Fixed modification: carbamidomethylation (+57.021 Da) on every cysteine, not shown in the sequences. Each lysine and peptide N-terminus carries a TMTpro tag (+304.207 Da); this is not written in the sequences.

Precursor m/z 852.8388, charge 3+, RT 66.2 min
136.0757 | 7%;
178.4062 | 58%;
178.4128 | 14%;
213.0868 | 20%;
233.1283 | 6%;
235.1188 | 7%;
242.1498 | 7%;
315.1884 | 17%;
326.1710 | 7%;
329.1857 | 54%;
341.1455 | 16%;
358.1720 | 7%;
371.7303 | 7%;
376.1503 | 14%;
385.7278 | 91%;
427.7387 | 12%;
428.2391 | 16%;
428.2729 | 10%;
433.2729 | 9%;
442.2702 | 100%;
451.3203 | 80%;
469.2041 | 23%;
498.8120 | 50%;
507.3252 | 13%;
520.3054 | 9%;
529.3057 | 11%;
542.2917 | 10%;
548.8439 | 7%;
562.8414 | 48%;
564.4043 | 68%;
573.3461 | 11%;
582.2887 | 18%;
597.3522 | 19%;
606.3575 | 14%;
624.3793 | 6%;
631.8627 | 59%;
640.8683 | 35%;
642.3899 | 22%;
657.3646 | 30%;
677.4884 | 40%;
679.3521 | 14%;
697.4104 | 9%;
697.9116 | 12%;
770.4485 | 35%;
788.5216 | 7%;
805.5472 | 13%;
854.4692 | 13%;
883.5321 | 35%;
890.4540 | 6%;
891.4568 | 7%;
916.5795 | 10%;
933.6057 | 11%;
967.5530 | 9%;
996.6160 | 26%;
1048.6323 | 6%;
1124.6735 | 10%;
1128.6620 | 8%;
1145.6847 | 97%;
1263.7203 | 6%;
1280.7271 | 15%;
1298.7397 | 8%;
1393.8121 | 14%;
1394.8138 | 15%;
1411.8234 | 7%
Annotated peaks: 451.3203 (y1), 564.4043 (y2), 677.4884 (y3), 805.5472 (y4), 933.6057 (y5), 1048.6323 (y6), 1145.6847 (y7), 573.3461 (y7 2+), 433.2729 (b1), 520.3054 (b2), 657.3646 (b3), 329.1857 (b3 2+), 770.4485 (b4), 385.7278 (b4 2+), 883.5321 (b5), 442.2702 (b5 2+), 996.6160 (b6), 498.8120 (b6 2+), 1124.6735 (b7), 562.8414 (b7 2+), 606.3575 (b8 2+), 1298.7397 (b9), 1411.8234 (b10), 788.5216 (y4-NH3), 916.5795 (y5-NH3), 1128.6620 (y7-NH3), 597.3522 (b8-H2O 2+), 1280.7271 (b9-H2O), 640.8683 (b9-H2O 2+), 1393.8121 (b10-H2O), 697.4104 (b10-H2O 2+), 213.0868 (int. PD), 242.1498 (int. LQ), 326.1710 (int. IPD), 341.1455 (int. PDQ), 469.2041 (int. PDQQ), 582.2887 (int. PDQQL), 697.9116 (b10-H2O 2+ iso1), 1394.8138 (b10-H2O iso1)
Match: QSHLLLQSSIPDQQLLK
ID confidence: 0.99
Competing matches: none close
Modified residues: only the fixed ones; Monoisotopic mass: 2555.4932 Da; Precursor mass error: +0.5 ppm; Matched intensity: 75%; Bonds covered: 16 of 16; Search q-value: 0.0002; Protein match: Shootin-1 (SHTN1, A0MZ66); Position in protein: 248-264; Taxon: Homo sapiens

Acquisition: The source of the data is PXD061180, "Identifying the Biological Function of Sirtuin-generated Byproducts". The sample is from Homo sapiens. Experimental condition: strain: HCT116; material: cell lysate; extract: soluble fraction after 48-58 °C heat gradient; multiplexed treatments: water control, O-acetyl-ADP-ribose, ADP-ribose, nicotinamide, NAD, AMP (1 mM each). Peptides were generated by digestion with trypsin. Run on Orbitrap Fusion Lumos, fragmented with HCD.